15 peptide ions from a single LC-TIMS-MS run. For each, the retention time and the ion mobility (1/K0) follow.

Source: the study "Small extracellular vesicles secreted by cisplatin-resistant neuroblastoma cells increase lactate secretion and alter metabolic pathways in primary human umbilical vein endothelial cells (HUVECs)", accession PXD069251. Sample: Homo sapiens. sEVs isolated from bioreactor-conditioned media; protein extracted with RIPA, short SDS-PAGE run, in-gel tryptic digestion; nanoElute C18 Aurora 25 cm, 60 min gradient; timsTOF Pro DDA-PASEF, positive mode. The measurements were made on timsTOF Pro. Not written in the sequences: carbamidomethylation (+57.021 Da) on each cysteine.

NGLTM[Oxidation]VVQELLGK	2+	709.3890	55.1	0.990
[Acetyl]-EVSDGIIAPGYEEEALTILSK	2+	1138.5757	57.2	1.258
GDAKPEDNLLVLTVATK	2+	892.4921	36.7	1.128
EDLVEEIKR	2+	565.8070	20.9	0.892
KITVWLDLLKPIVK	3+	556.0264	48.0	0.904
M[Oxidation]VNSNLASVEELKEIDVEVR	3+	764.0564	38.8	0.970
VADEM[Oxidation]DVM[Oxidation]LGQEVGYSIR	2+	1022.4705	33.5	1.152
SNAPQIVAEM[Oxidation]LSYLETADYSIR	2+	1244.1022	53.6	1.301
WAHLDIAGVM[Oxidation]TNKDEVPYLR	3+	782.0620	36.4	0.935
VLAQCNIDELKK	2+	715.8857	18.9	1.007
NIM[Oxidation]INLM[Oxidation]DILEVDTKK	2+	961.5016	46.2	1.239
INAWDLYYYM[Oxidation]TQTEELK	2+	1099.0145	45.4	1.240
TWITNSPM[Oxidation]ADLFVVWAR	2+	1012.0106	54.9	1.194
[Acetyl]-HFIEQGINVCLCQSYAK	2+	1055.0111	39.4	1.205
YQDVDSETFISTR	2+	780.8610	27.6	1.023